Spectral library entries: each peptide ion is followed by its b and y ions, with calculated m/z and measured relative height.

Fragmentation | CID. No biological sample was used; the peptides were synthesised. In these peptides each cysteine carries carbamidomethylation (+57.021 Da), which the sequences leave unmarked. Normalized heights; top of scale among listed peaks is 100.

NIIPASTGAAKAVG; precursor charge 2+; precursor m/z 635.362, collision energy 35
(228.134,12) b_2
(246.145,1) y_3
(287.171,1) y_7++
(341.218,35) b_3
(374.240,2) y_4
(381.211,1) y_9++
(438.271,1) b_4
(445.277,1) y_5
(465.256,11) y_11++
(509.308,1) b_5
(512.793,1) b_11++
(516.314,1) y_6
(521.798,20) y_12++
(548.311,14) b_12++
(573.336,3) y_7
(578.340,1) y_13++
(596.340,1) b_6
(597.846,90) b_13++
(674.383,2) y_8
(697.388,2) b_7
(754.409,1) b_8
(761.415,2) y_9
(825.446,1) b_9
(832.452,1) y_10
(896.484,2) b_10
(929.505,100) y_11
(1024.579,4) b_11
(1042.589,12) y_12
(1095.616,9) b_12
(1194.684,1) b_13

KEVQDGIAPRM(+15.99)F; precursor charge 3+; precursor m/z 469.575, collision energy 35
(166.086,2) y_1
(179.110,1) b_3++
(235.115,1) y_3++
(243.140,1) b_4++
(258.145,1) b_2
(283.641,22) y_4++
(300.653,1) b_5++
(313.122,1) y_2
(319.160,47) y_5++
(329.164,4) b_6++
(357.213,4) b_3
(375.702,5) y_6++
(385.706,23) b_7++
(404.213,2) y_7++
(421.224,59) b_8++
(461.726,1) y_8++
(469.751,1) b_9++
(485.272,3) b_4
(525.755,1) y_9++
(547.801,1) b_10++
(566.276,100) y_4
(575.290,1) y_10++
(600.299,1) b_5
(621.319,12) b_11++
(637.313,52) y_5
(657.320,22) b_6
(750.397,1) y_6
(770.404,33) b_7
(807.418,1) y_7
(841.441,8) b_8
(922.445,1) y_8

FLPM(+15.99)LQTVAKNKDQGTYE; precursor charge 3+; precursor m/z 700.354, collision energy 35
(261.160,4) b_2
(311.124,1) y_2
(358.213,1) b_3
(412.171,1) y_3
(420.690,1) y_7++
(469.193,1) y_4
(477.712,1) y_8++
(505.248,1) b_4
(541.759,1) y_9++
(573.323,1) b_10++
(577.278,1) y_10++
(597.251,1) y_5
(618.332,1) b_5
(626.812,1) y_11++
(630.344,1) b_11++
(677.336,1) y_12++
(712.278,1) y_6
(741.365,1) y_13++
(746.391,1) b_6
(751.905,1) b_13++
(797.907,1) y_14++
(815.935,1) b_14++
(840.373,1) y_7
(844.445,1) b_15++
(847.438,1) b_7
(871.425,1) y_15++
(894.969,2) b_16++
(919.951,100) y_16++
(946.507,1) b_8
(954.416,1) y_8
(976.493,7) y_17++
(976.501,7) b_17++
(1017.544,1) b_9
(1082.511,1) y_9
(1145.639,1) b_10
(1153.548,1) y_10
(1259.682,1) b_11
(1353.664,1) y_12

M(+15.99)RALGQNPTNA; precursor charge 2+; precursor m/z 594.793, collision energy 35
(204.098,7) y_2
(273.147,1) b_5++
(304.144,2) b_2
(305.146,2) y_3
(337.176,1) b_6++
(375.181,6) b_3
(394.198,2) b_7++
(402.198,65) y_4
(442.724,4) b_8++
(488.265,32) b_4
(493.248,15) b_9++
(516.241,26) y_5
(521.275,2) y_10++
(545.286,7) b_5
(550.269,77) b_10++
(644.300,3) y_6
(673.345,39) b_6
(701.321,23) y_7
(787.388,100) b_7
(814.405,6) y_8
(884.441,1) b_8
(885.442,5) y_9
(985.488,28) b_9
(1041.544,1) y_10
(1099.531,1) b_10

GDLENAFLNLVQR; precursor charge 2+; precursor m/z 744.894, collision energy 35
(286.140,4) b_3
(303.178,32) y_2
(402.246,42) y_3
(415.182,9) b_4
(445.266,1) y_7++
(515.330,37) y_4
(529.225,8) b_5
(537.806,2) y_9++
(600.262,34) b_6
(602.328,3) y_10++
(629.373,100) y_5
(658.870,17) y_11++
(716.383,10) y_12++
(860.415,43) b_8
(889.525,99) y_7
(960.562,29) y_8
(974.458,15) b_9
(1074.605,29) y_9
(1087.542,26) b_10
(1186.610,34) b_11
(1203.648,4) y_10
(1314.669,24) b_12
(1316.732,1) y_11

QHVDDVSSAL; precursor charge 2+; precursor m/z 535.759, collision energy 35
(203.139,20) y_2
(266.125,1) b_2
(290.171,10) y_3
(298.127,1) b_5++
(347.661,4) b_6++
(365.193,1) b_3
(377.203,30) y_4
(391.177,4) b_7++
(434.693,12) b_8++
(470.212,100) b_9++
(471.730,2) y_9++
(476.271,3) y_5
(480.220,3) b_4
(591.298,1) y_6
(595.247,3) b_5
(694.315,45) b_6
(706.325,1) y_7
(781.348,16) b_7
(805.394,1) y_8
(868.380,27) b_8
(939.417,40) b_9
(942.453,1) y_9

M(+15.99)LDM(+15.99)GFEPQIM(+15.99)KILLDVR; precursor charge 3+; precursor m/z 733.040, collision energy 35
(261.127,13) b_2
(274.187,85) y_2
(308.195,1) y_5++
(376.154,10) b_3
(389.214,6) y_3
(428.784,2) y_7++
(502.298,11) y_4
(502.302,11) y_8++
(523.189,12) b_4
(558.844,7) y_9++
(580.211,6) b_5
(615.382,20) y_5
(622.873,3) y_10++
(671.400,100) y_11++
(727.279,4) b_6
(728.466,3) y_6
(735.921,2) y_12++
(809.455,21) y_13++
(848.411,16) b_14++
(856.322,33) b_7
(856.561,33) y_7
(1003.597,6) y_8
(1012.001,1) b_17++
(1081.433,4) b_9
(1116.681,3) y_9
(1194.517,5) b_10
(1244.740,1) y_10
(1341.552,4) b_11
(1341.792,4) y_11
(1469.647,1) b_12
(1470.835,1) y_12

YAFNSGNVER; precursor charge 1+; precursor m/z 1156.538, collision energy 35
(382.176,8) b_3
(403.230,19) y_3
(496.219,21) b_4
(517.273,19) y_4
(574.294,98) y_5
(583.251,34) b_5
(640.273,7) b_6
(661.326,100) y_6
(754.315,32) b_7
(775.369,62) y_7
(853.384,61) b_8
(922.438,65) y_8
(982.427,32) b_9
(993.475,27) y_9

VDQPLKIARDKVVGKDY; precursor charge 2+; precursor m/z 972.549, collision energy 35
(297.108,1) y_2
(343.161,1) b_3
(425.203,3) y_3
(433.261,1) b_8++
(440.214,1) b_4
(482.225,12) y_4
(511.311,1) b_9++
(540.296,1) y_9++
(553.298,2) b_5
(575.814,1) y_10++
(581.293,13) y_5
(632.872,2) b_11++
(680.361,6) y_6
(681.393,3) b_6
(682.406,6) b_12++
(696.404,3) y_12++
(731.941,15) b_13++
(760.451,5) b_14++
(794.477,6) b_7
(801.472,22) y_14++
(808.456,27) y_7
(824.499,65) b_15++
(865.502,70) y_15++
(865.514,70) b_8
(882.012,100) b_16++
(923.015,11) y_16++
(923.483,9) y_8
(1021.615,6) b_9
(1079.584,4) y_9
(1136.642,26) b_10
(1150.621,15) y_10
(1263.706,14) y_11
(1264.737,19) b_11
(1363.806,20) b_12
(1391.801,5) y_12
(1462.874,25) b_13
(1504.885,2) y_13
(1519.896,5) b_14
(1601.937,4) y_14
(1729.996,1) y_15

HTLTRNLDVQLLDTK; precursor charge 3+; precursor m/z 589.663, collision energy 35
(227.126,1) b_4++
(238.639,1) y_4++
(239.114,4) b_2
(248.160,37) y_2
(295.181,1) y_5++
(305.177,1) b_5++
(352.198,1) b_3
(359.211,1) y_6++
(362.198,1) b_6++
(363.187,2) y_3
(408.745,1) y_7++
(418.741,1) b_7++
(453.246,1) b_4
(466.258,1) y_8++
(476.254,12) b_8++
(476.271,12) y_4
(522.800,1) y_9++
(525.788,4) b_9++
(579.822,1) y_10++
(589.356,1) y_5
(589.817,1) b_10++
(609.347,1) b_5
(646.359,14) b_11++
(702.902,9) b_12++
(708.396,4) y_12++
(717.414,2) y_6
(723.390,1) b_6
(760.415,100) b_13++
(764.938,31) y_13++
(810.939,5) b_14++
(815.462,40) y_14++
(816.483,18) y_7
(836.474,1) b_7
(931.509,1) y_8
(951.501,2) b_8
(1044.594,1) y_9
(1050.569,3) b_9
(1158.636,1) y_10
(1178.628,1) b_10
(1291.712,1) b_11
(1404.796,1) b_12

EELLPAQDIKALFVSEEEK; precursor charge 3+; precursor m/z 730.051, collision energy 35
(259.092,1) b_2
(276.155,1) y_2
(311.140,1) y_5++
(360.674,1) y_6++
(372.177,2) b_3
(405.198,1) y_3
(434.208,1) y_7++
(485.261,1) b_4
(490.750,1) y_8++
(526.269,1) y_9++
(534.241,2) y_4
(582.313,1) b_5
(590.316,1) y_10++
(604.830,1) b_11++
(621.273,4) y_5
(646.858,2) y_11++
(653.350,2) b_6
(661.372,1) b_12++
(704.372,1) y_12++
(720.341,4) y_6
(734.906,1) b_13++
(768.401,1) y_13++
(781.409,1) b_7
(784.440,1) b_14++
(803.920,1) y_14++
(827.956,1) b_15++
(852.446,100) y_15++
(867.409,7) y_7
(892.477,1) b_16++
(896.436,1) b_8
(908.988,6) y_16++
(965.530,7) y_17++
(980.494,1) y_8
(1009.520,1) b_9
(1021.520,1) b_18++
(1030.052,1) y_18++
(1051.531,1) y_9
(1137.615,1) b_10
(1179.626,1) y_10
(1208.652,1) b_11
(1292.710,1) y_11
(1321.736,1) b_12
(1407.737,1) y_12
(1468.805,1) b_13
(1654.905,1) b_15

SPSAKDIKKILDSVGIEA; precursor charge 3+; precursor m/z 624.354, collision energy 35
(185.092,1) b_2
(219.098,4) y_2
(236.132,1) b_5++
(272.124,1) b_3
(332.182,1) y_3
(343.161,1) b_4
(350.187,1) b_7++
(389.203,2) y_4
(414.235,1) b_8++
(471.256,2) b_5
(478.282,2) b_9++
(488.271,1) y_5
(522.800,3) y_10++
(534.824,3) b_10++
(575.304,5) y_6
(586.283,24) b_6
(591.366,11) b_11++
(643.390,12) y_12++
(648.880,11) b_12++
(690.330,3) y_7
(692.396,4) b_13++
(699.367,3) b_7
(700.903,2) y_13++
(741.930,19) b_14++
(764.951,2) y_14++
(770.441,31) b_15++
(800.469,4) y_15++
(803.415,3) y_8
(826.983,92) b_16++
(827.462,100) b_8
(843.985,7) y_16++
(891.504,30) b_17++
(892.512,5) y_17++
(916.499,1) y_9
(955.557,1) b_9
(1044.594,1) y_10
(1068.641,1) b_10
(1172.688,1) y_11
(1181.725,1) b_11
(1296.752,1) b_12

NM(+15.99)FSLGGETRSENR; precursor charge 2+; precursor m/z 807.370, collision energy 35
(262.086,7) b_2
(289.162,78) y_2
(409.154,9) b_3
(418.204,8) y_3
(446.218,6) y_7++
(496.186,10) b_4
(503.239,12) y_9++
(505.237,27) y_4
(555.256,5) b_10++
(559.781,17) y_10++
(598.772,5) b_11++
(603.297,21) y_11++
(609.270,10) b_5
(661.338,23) y_5
(663.293,4) b_12++
(666.292,7) b_6
(676.831,23) y_12++
(720.315,20) b_13++
(750.349,17) y_13++
(762.385,88) y_6
(852.356,11) b_8
(891.428,3) y_7
(948.449,2) y_8
(953.403,3) b_9
(1005.471,11) y_9
(1109.504,15) b_10
(1118.555,2) y_10
(1196.536,4) b_11
(1205.587,2) y_11
(1325.579,100) b_12
(1352.655,7) y_12
(1439.622,17) b_13

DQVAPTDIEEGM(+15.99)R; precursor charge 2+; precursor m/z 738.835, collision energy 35
(244.093,12) b_2
(322.154,1) y_2
(343.161,21) b_3
(379.176,2) y_3
(414.198,21) b_4
(508.218,4) y_4
(511.251,1) b_5
(532.240,8) y_9++
(567.758,8) y_10++
(612.299,1) b_6
(617.293,5) y_11++
(637.261,6) y_5
(681.322,1) y_12++
(727.326,1) b_7
(750.345,3) y_6
(840.410,4) b_8
(865.372,3) y_7
(966.420,2) y_8
(969.452,2) b_9
(1063.472,100) y_9
(1098.495,2) b_10
(1134.510,30) y_10
(1155.516,1) b_11
(1233.578,7) y_11
(1302.552,1) b_12